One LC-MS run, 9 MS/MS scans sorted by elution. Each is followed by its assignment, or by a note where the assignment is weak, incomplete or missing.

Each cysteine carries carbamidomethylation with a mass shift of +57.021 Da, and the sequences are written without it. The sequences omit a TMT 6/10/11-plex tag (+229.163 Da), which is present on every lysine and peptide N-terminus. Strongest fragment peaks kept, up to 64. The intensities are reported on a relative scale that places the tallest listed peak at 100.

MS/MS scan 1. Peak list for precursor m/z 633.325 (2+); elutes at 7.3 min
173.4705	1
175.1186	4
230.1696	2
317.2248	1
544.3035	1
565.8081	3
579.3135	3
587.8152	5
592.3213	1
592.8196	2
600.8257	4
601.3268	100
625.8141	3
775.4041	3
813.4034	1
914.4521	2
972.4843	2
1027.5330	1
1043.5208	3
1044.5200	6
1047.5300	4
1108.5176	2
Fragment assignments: 175.1186 y1 +R, 775.4041 y7, 813.4034 b7-CH4SO, 914.4521 b8-CH4SO, 1027.5330 b9-CH4SO, 601.3268 p-CH4SO²⁺, 230.1696 cleaved tag
Best hit: GGM[+15.9949]GNTNTLR
Probability: 0.60

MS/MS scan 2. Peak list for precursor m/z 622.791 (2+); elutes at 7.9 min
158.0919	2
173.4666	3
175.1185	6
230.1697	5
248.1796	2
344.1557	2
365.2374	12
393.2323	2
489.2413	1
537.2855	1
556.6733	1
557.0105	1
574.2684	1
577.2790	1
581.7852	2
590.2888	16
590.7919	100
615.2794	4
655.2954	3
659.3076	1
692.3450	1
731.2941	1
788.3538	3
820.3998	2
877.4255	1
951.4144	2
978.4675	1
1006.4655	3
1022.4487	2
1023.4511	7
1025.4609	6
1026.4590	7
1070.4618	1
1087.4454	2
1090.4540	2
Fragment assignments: 175.1185 y1 +R, 489.2413 y4 +QGE, 590.2888 y5 +T, 393.2323 b1 +Y, 655.2954 b3 +M[+15.9949]D, 1070.4618 b7, 158.0919 y1-NH3, 344.1557 y3-NH3, 788.3538 y7-CH4SO, 692.3450 b4-CH4SO, 820.3998 b5-CH4SO, 877.4255 b6-CH4SO, 1006.4655 b7-CH4SO, 365.2374 a1, 590.7919 p-CH4SO²⁺, 230.1697 cleaved tag
Best hit: YM[+15.9949]DTQGER
Probability: 0.99
Modified residues: oxidation on M2
Monoisotopic mass: 1243.5706 Da
Bond coverage: 4 of 7
From protein: Negative regulator of the PHO system (CTHT_0026030, G0S6A2)
Residues whose order the peaks leave open: M2-D3, Q5-E7

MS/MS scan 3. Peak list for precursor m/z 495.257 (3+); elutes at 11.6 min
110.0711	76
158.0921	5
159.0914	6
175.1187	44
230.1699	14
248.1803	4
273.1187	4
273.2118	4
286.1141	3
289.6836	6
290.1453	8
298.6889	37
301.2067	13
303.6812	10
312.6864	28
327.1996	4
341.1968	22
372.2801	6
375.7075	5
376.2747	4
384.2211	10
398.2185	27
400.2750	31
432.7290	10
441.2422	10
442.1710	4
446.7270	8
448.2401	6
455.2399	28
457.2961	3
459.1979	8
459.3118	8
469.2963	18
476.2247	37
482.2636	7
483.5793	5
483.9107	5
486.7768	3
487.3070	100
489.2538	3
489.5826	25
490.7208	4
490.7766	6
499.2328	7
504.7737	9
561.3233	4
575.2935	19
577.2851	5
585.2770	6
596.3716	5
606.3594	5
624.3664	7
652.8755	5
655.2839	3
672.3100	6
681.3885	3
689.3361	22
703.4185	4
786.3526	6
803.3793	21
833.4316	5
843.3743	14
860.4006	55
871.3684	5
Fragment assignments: 175.1187 y1 +R, 290.1453 y2 +D, 476.2247 y3 +W, 575.2935 y4 +V, 689.3361 y5 +N, 803.3793 y6 +N, 860.4006 y7 +G, 499.2328 y8²⁺ +H, 301.2067 b1 +A, 400.2750 b2 +V, 487.3070 b3 +S, 624.3664 b4 +H, 312.6864 b4²⁺, 681.3885 b5 +G, 341.1968 b5²⁺, 398.2185 b6²⁺ +N, 455.2399 b7²⁺ +N, 504.7737 b8²⁺ +V, 158.0921 y1-NH3, 273.1187 y2-NH3, 459.1979 y3-NH3, 672.3100 y5-NH3, 786.3526 y6-NH3, 843.3743 y7-NH3, 490.7208 y8-NH3²⁺, 469.2963 b3-H2O, 606.3594 b4-H2O, 303.6812 b4-H2O²⁺, 446.7270 b7-NH3²⁺, 273.2118 a1, 372.2801 a2, 459.3118 a3, 596.3716 a4, 489.2538 p-H2O³⁺, 489.5826 p-NH3³⁺, 286.1141 internal GNN, 110.0711 immonium H, 159.0914 immonium W, 230.1699 cleaved tag
Best hit: AVSHGNNVWDR
Probability: 0.99
Modified residues: only the fixed ones
Monoisotopic mass: 1482.7531 Da
Bond coverage: 10 of 10
From protein: Lactoylglutathione lyase (CTHT_0043200, G0SAR3)
Residues whose order the peaks leave open: none

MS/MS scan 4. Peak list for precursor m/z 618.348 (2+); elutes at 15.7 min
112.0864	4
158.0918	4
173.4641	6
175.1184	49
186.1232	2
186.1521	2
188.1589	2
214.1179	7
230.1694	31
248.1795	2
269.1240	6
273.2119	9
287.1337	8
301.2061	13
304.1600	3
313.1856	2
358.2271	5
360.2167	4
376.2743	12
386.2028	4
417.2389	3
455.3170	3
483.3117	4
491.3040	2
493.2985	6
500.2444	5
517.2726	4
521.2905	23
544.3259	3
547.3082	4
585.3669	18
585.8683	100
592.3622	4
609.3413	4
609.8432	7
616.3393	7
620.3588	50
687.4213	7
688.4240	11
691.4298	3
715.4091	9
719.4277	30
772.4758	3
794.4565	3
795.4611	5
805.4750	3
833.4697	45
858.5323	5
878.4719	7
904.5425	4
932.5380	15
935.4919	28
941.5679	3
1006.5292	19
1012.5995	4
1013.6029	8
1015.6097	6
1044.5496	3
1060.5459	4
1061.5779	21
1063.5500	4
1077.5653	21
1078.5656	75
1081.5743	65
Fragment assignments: 175.1184 y1 +R, 304.1600 y2 +E, 517.2726 y4 +NV, 616.3393 y5 +V, 715.4091 y6 +V, 878.4719 y7 +Y, 935.4919 y8 +G, 301.2061 b1 +A, 358.2271 b2 +G, 521.2905 b3 +Y, 620.3588 b4 +V, 719.4277 b5 +V, 833.4697 b6 +N, 932.5380 b7 +V, 1061.5779 b8 +E, 158.0918 y1-NH3, 287.1337 y2-NH3, 386.2028 y3-NH3, 500.2444 y4-NH3, 1044.5496 b8-NH3, 273.2119 a1, 493.2985 a3, 592.3622 a4, 691.4298 a5, 805.4750 a6, 904.5425 a7, 609.3413 p-H2O²⁺, 186.1232 internal VN-CO, 214.1179 internal VN, 313.1856 internal VVN, 112.0864 immonium R-NH3, 230.1694 cleaved tag
Best hit: AGYVVNVER
Probability: 0.99
Modified residues: only the fixed ones
Monoisotopic mass: 1234.6873 Da
Bond coverage: 8 of 8
From protein: Saccharopine dehydrogenase [NAD(+), L-lysine-forming] (CTHT_0060440, G0SF14)
Residues whose order the peaks leave open: none

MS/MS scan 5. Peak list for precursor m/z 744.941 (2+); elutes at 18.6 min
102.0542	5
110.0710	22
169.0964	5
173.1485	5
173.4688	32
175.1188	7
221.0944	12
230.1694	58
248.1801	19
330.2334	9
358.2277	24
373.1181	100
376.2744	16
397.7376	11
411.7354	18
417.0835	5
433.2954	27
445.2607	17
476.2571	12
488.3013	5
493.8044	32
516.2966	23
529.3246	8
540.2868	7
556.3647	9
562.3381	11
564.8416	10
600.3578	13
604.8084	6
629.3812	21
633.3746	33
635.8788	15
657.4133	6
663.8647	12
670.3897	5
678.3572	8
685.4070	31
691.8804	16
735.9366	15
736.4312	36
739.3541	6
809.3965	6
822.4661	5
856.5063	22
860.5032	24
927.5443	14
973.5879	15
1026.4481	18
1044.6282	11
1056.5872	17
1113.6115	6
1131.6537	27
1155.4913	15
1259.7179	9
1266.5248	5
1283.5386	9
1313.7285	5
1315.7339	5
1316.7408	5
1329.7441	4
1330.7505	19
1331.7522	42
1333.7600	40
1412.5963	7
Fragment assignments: 376.2744 y1 +K, 433.2954 y2 +G, 562.3381 y3 +E, 633.3746 y4 +A, 860.5032 y6 +NI, 973.5879 y7 +I, 1044.6282 y8 +A, 1131.6537 y9 +S, 358.2277 b1 +Q, 445.2607 b2 +S, 516.2966 b3 +A, 629.3812 b4 +I, 856.5063 b6 +NI, 927.5443 b7 +A, 1056.5872 b8 +E, 1113.6115 b9 +G, 330.2334 a1, 488.3013 a3, 735.9366 p-H2O²⁺, 736.4312 p-NH3²⁺, 102.0542 immonium E, 230.1694 cleaved tag
Best hit: QSAINIAEGK
Probability: 0.99
Modified residues: only the fixed ones
Monoisotopic mass: 1487.8713 Da
Bond coverage: 8 of 9
From protein: Prohibitin-like protein (CTHT_0041710, G0SAB8)
Residues whose order the peaks leave open: N5-I6

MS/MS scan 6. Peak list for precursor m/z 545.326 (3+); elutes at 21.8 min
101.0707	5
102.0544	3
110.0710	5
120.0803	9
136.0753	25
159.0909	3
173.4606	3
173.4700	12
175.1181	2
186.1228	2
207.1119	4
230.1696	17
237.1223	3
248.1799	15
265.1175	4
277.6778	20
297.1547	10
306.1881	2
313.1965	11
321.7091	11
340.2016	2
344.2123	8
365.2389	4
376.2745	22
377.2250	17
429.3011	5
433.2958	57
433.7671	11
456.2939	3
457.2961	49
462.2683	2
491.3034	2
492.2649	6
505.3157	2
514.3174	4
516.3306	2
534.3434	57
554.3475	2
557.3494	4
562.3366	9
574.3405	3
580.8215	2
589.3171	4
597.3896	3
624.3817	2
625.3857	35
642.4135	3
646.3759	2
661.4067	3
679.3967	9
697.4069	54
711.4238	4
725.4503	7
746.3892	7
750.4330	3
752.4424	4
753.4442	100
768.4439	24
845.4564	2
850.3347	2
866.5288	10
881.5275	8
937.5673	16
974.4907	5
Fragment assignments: 376.2745 y1 +K, 433.2958 y2 +G, 534.3434 y3 +T, 697.4069 y4 +Y, 768.4439 y5 +A, 881.5275 y6 +L, 344.2123 b1 +N, 457.2961 b2 +I, 554.3475 b3 +P, 625.3857 b4 +A, 753.4442 b5 +Q, 866.5288 b6 +L, 937.5673 b7 +A, 516.3306 y3-H2O, 679.3967 y4-H2O, 340.2016 y4-H2O²⁺, 750.4330 y5-H2O, 429.3011 a2, 597.3896 a4, 725.4503 a5, 237.1223 internal YT-CO, 265.1175 internal YT, 297.1547 internal PAQ, 101.0707 immonium Q, 136.0753 immonium Y, 230.1696 cleaved tag
Best hit: NIPAQLAYTGK
Probability: 0.99
Modified residues: only the fixed ones
Monoisotopic mass: 1632.9605 Da
Bond coverage: 10 of 10
From protein: DUF155 domain-containing protein (CTHT_0026180, G0S6B7)
Residues whose order the peaks leave open: none

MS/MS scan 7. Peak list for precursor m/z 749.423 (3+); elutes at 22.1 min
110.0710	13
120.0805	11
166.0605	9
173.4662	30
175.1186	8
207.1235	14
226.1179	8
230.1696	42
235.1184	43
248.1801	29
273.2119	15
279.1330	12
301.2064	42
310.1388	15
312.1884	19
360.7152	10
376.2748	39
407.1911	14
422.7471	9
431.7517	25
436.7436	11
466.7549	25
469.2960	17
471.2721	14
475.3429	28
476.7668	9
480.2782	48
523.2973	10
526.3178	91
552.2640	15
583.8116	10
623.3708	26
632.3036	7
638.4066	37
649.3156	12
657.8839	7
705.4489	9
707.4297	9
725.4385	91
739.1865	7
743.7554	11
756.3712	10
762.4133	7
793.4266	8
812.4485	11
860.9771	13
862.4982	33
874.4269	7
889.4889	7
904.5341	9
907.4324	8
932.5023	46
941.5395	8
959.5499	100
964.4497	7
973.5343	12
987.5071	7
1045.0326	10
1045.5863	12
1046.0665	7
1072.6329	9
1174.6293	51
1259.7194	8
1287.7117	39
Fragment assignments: 376.2748 y1 +K, 475.3429 y2 +V, 638.4066 y3 +Y, 725.4385 y4 +S, 862.4982 y5 +H, 431.7517 y5²⁺, 959.5499 y6 +P, 480.2782 y6²⁺, 1072.6329 y7 +L, 657.8839 y9²⁺ +LE, 812.4485 y12²⁺ +PPD, 860.9771 y13²⁺ +P, 889.4889 y14²⁺ +G, 973.5343 y16²⁺ +PA, 301.2064 b1 +A, 469.2960 b3 +PA, 526.3178 b4 +G, 623.3708 b5 +P, 932.5023 b8 +PPD, 1045.5863 b9 +L, 1174.6293 b10 +E, 1287.7117 b11 +L, 707.4297 y4-H2O, 422.7471 y5-H2O²⁺, 941.5395 y6-H2O, 471.2721 y6-H2O²⁺, 273.2119 a1, 1259.7194 a11, 207.1235 internal PH-CO, 226.1179 internal PAG, 235.1184 internal PH, 310.1388 internal PPD, 407.1911 internal PPPD, 552.2640 internal PPDLE, 649.3156 internal PPPDLE, 110.0710 immonium H, 230.1696 cleaved tag
Best hit: APAGPPPDLELPHSYVK
Probability: 0.99
Modified residues: only the fixed ones
Monoisotopic mass: 2245.2512 Da
Bond coverage: 13 of 16
From protein: LIM-domain binding protein-domain-containing protein (CTHT_0004980, G0RY08)
Residues whose order the peaks leave open: P2-A3, P6-D8

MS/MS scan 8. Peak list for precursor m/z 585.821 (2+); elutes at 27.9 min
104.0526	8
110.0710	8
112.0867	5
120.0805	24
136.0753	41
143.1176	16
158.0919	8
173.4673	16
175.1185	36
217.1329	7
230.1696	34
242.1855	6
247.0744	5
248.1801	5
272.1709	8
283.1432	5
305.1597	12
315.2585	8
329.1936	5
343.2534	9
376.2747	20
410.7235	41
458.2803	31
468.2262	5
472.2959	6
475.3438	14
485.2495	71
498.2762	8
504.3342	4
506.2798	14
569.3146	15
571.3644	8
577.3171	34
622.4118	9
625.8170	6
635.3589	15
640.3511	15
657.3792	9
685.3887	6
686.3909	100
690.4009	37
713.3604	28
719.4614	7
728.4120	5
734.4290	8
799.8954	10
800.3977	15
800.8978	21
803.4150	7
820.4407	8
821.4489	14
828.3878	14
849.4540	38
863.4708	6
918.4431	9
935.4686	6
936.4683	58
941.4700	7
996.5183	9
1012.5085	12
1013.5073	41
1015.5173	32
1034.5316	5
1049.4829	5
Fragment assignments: 175.1185 y1 +R, 485.2495 y3 +YF, 713.3604 y5 +ID, 828.3878 y6 +D, 343.2534 b1 +I, 458.2803 b2 +D, 571.3644 b3 +I, 686.3909 b4 +D, 849.4540 b5 +Y, 996.5183 b6 +F, 158.0919 y1-NH3, 305.1597 y2-NH3, 468.2262 y3-NH3, 315.2585 a1, 112.0867 immonium R-NH3, 120.0805 immonium F, 136.0753 immonium Y, 230.1696 cleaved tag
Best hit: IDIDYFR
Probability: 0.99
Modified residues: only the fixed ones
Monoisotopic mass: 1169.6284 Da
Bond coverage: 6 of 6
From protein: Putative ubiquitin fusion degradation protein (CTHT_0001560, G0RZ35)
Residues whose order the peaks leave open: none
Likely also present: FEALMDYAASRPR/3 at m/z 585.97, with 272.1709 y2, 506.2798 b2, 577.3171 b3, 657.3792 y6, 690.4009 b4, 820.4407 y7, 935.4686 y8, 936.4683 b6

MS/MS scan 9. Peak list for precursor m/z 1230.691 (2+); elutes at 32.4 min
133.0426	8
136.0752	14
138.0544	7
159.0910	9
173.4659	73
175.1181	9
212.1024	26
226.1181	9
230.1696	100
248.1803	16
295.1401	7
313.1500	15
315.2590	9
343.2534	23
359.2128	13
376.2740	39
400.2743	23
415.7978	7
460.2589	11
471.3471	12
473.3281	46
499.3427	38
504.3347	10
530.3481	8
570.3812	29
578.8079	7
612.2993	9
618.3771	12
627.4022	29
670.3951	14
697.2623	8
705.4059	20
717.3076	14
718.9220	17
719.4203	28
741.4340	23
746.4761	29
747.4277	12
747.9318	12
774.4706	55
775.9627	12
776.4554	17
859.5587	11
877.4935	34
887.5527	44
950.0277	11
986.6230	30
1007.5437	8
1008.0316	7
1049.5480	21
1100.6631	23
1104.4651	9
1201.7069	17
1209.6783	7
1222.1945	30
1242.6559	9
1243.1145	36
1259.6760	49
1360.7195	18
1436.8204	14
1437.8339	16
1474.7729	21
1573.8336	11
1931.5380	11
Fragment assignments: 376.2740 y1 +K, 504.3347 y2 +Q, 618.3771 y3 +N, 705.4059 y4 +S, 877.4935 y6 +TA, 1049.5480 y8 +GD, 1259.6760 y10 +PL, 1360.7195 y11 +T, 1474.7729 y12 +N, 1573.8336 y13 +V, 343.2534 b1 +L, 400.2743 b2 +G, 499.3427 b3 +V, 570.3812 b4 +A, 627.4022 b5 +G, 774.4706 b6 +F, 887.5527 b7 +I, 986.6230 b8 +V, 1100.6631 b9 +N, 1201.7069 b10 +T, 1242.6559 y10-NH3, 315.2590 a1, 471.3471 a3, 746.4761 a6, 859.5587 a7, 1222.1945 p-NH3²⁺, 295.1401 internal NTP-H2O, 313.1500 internal NTP, 230.1696 cleaved tag
Best hit: LGVAGFIVNTPLGDTASNQK
Probability: 0.99
Modified residues: only the fixed ones
Monoisotopic mass: 2459.3790 Da
Bond coverage: 16 of 19
From protein: Uncharacterized protein (CTHT_0038060, G0S898)
Residues whose order the peaks leave open: P11-L12, G13-D14, T15-A16

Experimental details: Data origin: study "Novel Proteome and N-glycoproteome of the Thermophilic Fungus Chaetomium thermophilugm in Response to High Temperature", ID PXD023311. The analysed material came from Thermochaetoides thermophila. The peptides result from digestion with trypsin. The instrument in this experiment was Q Exactive Plus; ions were fragmented by HCD.